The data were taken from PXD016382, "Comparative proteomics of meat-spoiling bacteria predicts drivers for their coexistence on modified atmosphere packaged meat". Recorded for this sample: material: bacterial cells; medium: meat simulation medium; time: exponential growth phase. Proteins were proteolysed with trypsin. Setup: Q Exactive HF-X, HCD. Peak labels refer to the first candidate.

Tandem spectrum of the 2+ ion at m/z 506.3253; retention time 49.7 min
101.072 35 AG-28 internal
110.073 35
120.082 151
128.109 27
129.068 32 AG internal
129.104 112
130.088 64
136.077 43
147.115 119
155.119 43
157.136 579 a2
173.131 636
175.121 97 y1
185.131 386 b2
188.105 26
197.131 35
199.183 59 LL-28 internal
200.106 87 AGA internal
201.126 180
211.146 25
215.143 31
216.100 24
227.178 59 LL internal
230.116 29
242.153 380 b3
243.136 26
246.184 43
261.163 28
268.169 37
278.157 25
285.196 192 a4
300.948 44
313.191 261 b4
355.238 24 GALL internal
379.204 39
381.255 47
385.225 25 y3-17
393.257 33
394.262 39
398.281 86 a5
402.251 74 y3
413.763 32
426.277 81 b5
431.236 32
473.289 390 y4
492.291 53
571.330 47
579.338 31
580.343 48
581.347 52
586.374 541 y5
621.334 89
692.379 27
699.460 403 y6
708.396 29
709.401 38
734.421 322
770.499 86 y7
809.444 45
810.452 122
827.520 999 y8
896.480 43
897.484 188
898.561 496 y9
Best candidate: IAGALLANIR 99%
Chemical formula: C45H82N14O12; Monoisotopic mass: 1010.6237 Da; Intensity explained: 63%; Cleavages seen: 8 of 9; Measured neutral mass: 1010.636 Da